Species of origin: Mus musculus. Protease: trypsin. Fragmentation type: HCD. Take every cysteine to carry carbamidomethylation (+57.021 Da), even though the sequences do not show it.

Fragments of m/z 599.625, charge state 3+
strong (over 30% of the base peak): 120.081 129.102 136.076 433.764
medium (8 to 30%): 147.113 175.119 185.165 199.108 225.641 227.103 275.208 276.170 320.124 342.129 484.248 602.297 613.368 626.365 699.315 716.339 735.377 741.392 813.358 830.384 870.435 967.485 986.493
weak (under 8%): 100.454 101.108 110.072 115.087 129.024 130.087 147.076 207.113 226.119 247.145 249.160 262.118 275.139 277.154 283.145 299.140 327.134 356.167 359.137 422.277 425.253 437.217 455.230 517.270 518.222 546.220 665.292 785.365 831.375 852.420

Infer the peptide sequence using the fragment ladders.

The precursor has m/z 599.625 and charge 3+, which gives a neutral mass of 1795.853 Da.

The y series is read from the C-terminus and starts from water plus a proton (19.018):
y1 147.113: +128.095 = K
y2 275.208: +128.095 = K
y3 422.277: +147.069 = F
y5 626.365: +204.088 = a gap that could be F + G
y6 741.392: +115.027 = D
y7 870.435: +129.043 = E
y8 967.485: +97.050 = P
What remains between the final y ion and the whole peptide (MH+)? 829.38 = a stretch that the mass alone does not identify

b series, N-terminal end first, starting from the mass of a proton (1.007):
b(n) 455.230: +454.223 = a stretch that the mass alone does not identify
b(n) 602.297: +147.067 = F
b(n) 716.339: +114.042 = N
b(n) 830.384: +114.045 = N

Sequence with mass gaps: (454.223 Da)FNNPED(204.088 Da)FKK.

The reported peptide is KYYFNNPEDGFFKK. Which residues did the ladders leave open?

- KYY: calculated 454.222, observed 454.223
- GF: calculated 204.090, observed 204.088
Peptide mass: 1795.857 Da (calculated).

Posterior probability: 99%
Peak annotations: 129.10 = y1-H2O; 120.08 = immonium F; 136.08 = immonium Y; 967.49 = y8; 741.39 = y6; 626.37 = y5; 813.36 = b6-NH3; 147.11 = y1; 276.17 = internal FK; 227.10 = internal PE; 830.38 = b6; 870.44 = y7; 484.25 = y8++; 699.32 = b5-NH3; 602.30 = b4; 320.12 = internal DGF; 199.11 = internal PE-CO; 342.13 = internal PED; 716.34 = b5; 275.21 = y2; 130.09 = y1-NH3; 455.23 = b3; 327.13 = internal YY; 546.22 = internal PEDGF; 299.14 = internal YY-CO; 852.42 = y7-H2O; 101.11 = a1; 437.22 = b3-H2O; 422.28 = y3; 275.14 = b2-NH3; 262.12 = internal FN